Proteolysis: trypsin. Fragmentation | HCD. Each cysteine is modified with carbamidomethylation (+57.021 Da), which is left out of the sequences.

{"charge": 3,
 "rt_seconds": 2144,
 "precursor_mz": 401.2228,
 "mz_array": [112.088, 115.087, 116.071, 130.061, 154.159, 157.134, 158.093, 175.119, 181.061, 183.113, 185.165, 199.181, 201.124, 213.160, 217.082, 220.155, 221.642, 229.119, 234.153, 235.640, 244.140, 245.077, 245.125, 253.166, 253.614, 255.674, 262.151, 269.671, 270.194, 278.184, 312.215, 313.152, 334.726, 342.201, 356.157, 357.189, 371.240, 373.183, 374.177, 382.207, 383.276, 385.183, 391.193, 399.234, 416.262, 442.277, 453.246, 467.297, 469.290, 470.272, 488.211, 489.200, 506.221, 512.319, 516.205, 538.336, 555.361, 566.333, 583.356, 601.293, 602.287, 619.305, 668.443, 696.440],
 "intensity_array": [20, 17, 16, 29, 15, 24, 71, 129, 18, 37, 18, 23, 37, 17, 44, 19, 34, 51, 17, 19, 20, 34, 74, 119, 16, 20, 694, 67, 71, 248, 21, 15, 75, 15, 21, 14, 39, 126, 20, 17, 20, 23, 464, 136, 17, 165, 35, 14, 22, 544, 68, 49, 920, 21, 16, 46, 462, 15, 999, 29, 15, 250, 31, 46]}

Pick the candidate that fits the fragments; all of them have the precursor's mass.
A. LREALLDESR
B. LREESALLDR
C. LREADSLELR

Candidate A. b and y ions with a match: 12 for A, 3 for B and 5 for C.

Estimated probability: 99%
Peak annotations:
583.356,b5
506.221,y4
262.151,y2
470.272,b4
391.193,y3
555.361,a5
619.305,y5
442.277,a4
399.234,b3
175.119,y1
373.183,y3-H2O
253.166,b2-NH3
245.125,y2-NH3
270.194,b2
158.093,y1-NH3
488.211,y4-H2O
229.119,internal LD
696.440,b6
217.082,internal ES
371.240,a3
201.124,internal LD-CO
453.246,b4-NH3
245.077,internal DE
668.443,a6
601.293,y5-H2O
112.088,imm(R-NH3)
244.140,y2-H2O
235.640,b4^2+
382.207,b3-NH3
253.614,y4^2+
342.201,internal LLD
566.333,b5-NH3
357.189,internal REA